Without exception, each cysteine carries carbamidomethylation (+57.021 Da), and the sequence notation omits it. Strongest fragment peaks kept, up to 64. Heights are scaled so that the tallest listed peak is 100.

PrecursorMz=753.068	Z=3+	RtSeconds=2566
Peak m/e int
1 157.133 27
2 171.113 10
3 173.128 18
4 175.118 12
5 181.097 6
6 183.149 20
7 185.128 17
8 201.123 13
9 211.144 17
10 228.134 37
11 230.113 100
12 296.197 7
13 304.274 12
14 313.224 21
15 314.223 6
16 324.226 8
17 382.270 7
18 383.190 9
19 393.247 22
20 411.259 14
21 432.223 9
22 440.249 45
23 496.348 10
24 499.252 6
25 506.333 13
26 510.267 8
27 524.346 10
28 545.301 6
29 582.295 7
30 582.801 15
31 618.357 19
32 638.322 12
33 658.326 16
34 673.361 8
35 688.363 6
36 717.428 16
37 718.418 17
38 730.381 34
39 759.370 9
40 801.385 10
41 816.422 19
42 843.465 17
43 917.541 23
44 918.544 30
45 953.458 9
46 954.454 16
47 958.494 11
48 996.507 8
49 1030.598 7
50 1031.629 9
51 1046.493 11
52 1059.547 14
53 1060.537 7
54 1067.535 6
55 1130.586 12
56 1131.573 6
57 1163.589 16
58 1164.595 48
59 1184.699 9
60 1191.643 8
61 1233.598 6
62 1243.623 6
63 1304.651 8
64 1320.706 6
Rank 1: IPSAVGYQPTLATDLGQLQER
Estimated probability: 99%
Runners-up: -
Modified residues: none; Calculated monoisotopic mass: 2256.1750 Da; Source protein: ATP synthase subunit beta (TGGT1_261950, A0A125YYY4); Measured neutral mass: 2256.182 Da; Order taken from the database: I1-P2, S3-Y7, P9-L11, Q19-E20
Fragment ions: y6 = 730.381, a2 = 183.149, b8 = 816.422, b2 = 211.144, y7 = 843.465, y9 = 1059.547, y10 = 1130.586, y1 = 175.118, y8 = 958.494, y3 = 432.223, y5 = 673.361, b10-H2O = 996.507, y4 = 545.301, b7 = 688.363

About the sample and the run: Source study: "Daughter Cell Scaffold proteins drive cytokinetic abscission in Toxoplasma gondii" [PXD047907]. The biological source of the sample is Toxoplasma gondii GT1. The study characterises Daughter Cell Scaffold proteins (DCS1, DCS2, PP2A-B2/DCS3) needed for cytokinetic abscission in Toxoplasma gondii tachyzoites. HA-tagged auxin-degradable strains and the parental Tir1 strain were used in anti-HA co-immunoprecipitations, with input and bound fractions analysed by mass spectrometry to find interacting partners. Conditions of this sample: material: tachyzoites. The digest was prepared with trypsin. The instrument in this experiment was Q Exactive.